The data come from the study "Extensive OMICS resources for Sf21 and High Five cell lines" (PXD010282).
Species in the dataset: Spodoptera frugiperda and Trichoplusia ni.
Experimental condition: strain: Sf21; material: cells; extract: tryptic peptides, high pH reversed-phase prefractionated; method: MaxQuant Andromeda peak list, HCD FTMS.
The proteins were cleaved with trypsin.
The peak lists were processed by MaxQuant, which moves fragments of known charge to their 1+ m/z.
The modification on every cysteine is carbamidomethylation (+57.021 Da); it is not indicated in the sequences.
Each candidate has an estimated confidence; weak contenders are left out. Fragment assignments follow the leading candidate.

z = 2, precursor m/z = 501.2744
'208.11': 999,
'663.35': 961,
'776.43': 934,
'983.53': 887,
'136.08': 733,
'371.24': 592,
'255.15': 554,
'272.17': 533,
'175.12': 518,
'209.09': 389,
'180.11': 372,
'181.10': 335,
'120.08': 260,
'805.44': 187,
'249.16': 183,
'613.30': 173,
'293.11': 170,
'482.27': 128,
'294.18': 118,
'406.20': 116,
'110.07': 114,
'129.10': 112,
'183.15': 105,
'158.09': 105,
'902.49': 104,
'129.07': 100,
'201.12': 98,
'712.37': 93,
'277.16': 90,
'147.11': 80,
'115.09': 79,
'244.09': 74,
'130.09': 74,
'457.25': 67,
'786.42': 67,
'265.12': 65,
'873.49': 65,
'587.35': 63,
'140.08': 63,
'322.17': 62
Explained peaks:
- y1 +R, 175.12
- y2 +P, 272.17
- y3 +V, 371.24
- y5 +YE, 663.35
- y6 +I, 776.43
- y1-NH3, 158.09
- y2-NH3, 255.15
- y4-H2O, 482.27
- b2-H2O, 208.11
- b2-NH3, 209.09
- b3-NH3, 322.17
- b5-H2O, 613.30
- b6-H2O, 712.37
- internal-IY-CO, 249.16
- internal-YE-CO, 265.12
- internal-IY, 277.16
- internal-YE, 293.11
- internal-IYE, 406.20
- imm Y, 136.08
Proposed sequence: QPIYEVPR, probability 0.99
Modified residues: none
Formula: C46H72N12O13
Calculated mass: 1000.5342 Da
Intensity explained: 68%
Bond coverage: 5 of 7
Measured neutral mass: 1000.534 Da